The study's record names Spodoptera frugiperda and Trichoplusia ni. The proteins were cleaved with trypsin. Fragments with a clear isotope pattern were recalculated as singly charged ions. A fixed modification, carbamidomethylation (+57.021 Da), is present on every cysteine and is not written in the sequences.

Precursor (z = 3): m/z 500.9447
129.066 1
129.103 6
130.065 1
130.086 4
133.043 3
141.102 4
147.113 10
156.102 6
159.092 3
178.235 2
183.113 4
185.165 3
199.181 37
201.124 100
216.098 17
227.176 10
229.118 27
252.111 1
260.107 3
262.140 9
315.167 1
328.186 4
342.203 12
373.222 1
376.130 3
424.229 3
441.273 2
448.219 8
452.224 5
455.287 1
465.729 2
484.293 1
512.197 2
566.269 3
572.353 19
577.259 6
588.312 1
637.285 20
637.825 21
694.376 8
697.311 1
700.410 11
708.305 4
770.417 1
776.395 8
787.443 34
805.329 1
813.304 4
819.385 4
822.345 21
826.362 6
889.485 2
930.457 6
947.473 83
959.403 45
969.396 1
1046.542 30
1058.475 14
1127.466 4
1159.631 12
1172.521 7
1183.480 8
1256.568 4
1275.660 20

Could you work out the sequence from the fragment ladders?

Precursor m/z 500.9447 at 3+ works out to 1499.812 Da neutral mass.

y ladder as read from the C-terminus, with water plus a proton (19.018) as the base:
y1 147.113: +128.095 = K
y 572.353: +425.240 = an open gap
y 700.410: +128.057 = Q
y 787.443: +87.033 = S
y 947.473: +160.030 = C(+57.02)
y 1046.542: +99.069 = V
y 1159.631: +113.089 = L/I
Gap between the last y ion and the whole peptide (MH+): 341.19 = an open gap

b-ion series, N-terminus onward, starting at 1.007 (a proton):
b2 227.176: +226.169 = perhaps L/I + L/I
b3 342.203: +115.027 = D
b4 455.287: +113.084 = L/I

These singly charged ions give only part of the sequence: {226.169}DLVCSQ{425.240}K. L is written for L/I.

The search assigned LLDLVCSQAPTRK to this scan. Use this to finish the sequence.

- LL: calculated 226.168, observed 226.169
- APTR: calculated 425.239, observed 425.240
Calculated mass 1499.813 Da; observed 1499.812 Da.

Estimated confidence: almost certain
Peak labels: 201.12 internal-LD-CO | 947.47 y8 | 199.18 a2 | 787.44 y7 | 1046.54 y9 | 229.12 internal-LD | 637.83 y11^2+ | 572.35 y5 | 216.10 internal-SQ | 1159.63 y10 | 342.20 b3 | 700.41 y6 | 227.18 b2 | 147.11 y1 | 694.38 y12^2+ | 129.10 y1-H2O | 328.19 internal-DLV | 130.09 y1-NH3 | 260.11 internal-VC | 376.13 internal-CSQ | 133.04 immonium C(cam) | 441.27 internal-LDLV | 465.73 y8-NH3^2+ | 484.29 y4-NH3 | 770.42 y7-NH3 | 455.29 b4